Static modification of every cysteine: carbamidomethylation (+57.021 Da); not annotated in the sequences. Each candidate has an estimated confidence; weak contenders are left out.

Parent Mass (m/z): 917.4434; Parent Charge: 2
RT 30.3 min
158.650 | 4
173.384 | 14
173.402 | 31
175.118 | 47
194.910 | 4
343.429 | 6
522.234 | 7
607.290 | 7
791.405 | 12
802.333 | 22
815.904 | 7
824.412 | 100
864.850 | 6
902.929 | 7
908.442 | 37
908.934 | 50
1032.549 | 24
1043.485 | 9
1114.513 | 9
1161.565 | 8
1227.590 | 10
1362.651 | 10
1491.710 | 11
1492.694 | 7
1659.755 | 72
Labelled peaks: 175.118 y1 | 522.234 b10 2+ | 607.290 y5 | 791.405 y7 | 802.333 b7 | 815.904 y15-NH3 2+ | 824.412 y15 2+ | 908.442 prec-H2O 2+ | 908.934 prec-NH3 2+ | 1032.549 y10 | 1043.485 b10 | 1114.513 b11 | 1227.590 b12 | 1362.651 y13 | 1491.710 y14 | 1659.755 b16
Sequence: ADRENSEGAIALSMVDR
Match probability: 0.99
Calculated monoisotopic mass: 1832.8687 Da | Precursor mass error: +1.9 ppm | Share of listed intensity explained: 83% | Bonds covered: 8 of 16 | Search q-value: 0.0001 | Taxon: Ferrimicrobium acidiphilum | Order taken from the database: A1-D2, N5-E7, G8-I10, S13-D16

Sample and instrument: The biological source of the sample is Ferrimicrobium acidiphilum DSM 19497. Digestion of the proteins employed trypsin. Precursors were fragmented using HCD; instrument: Orbitrap Fusion.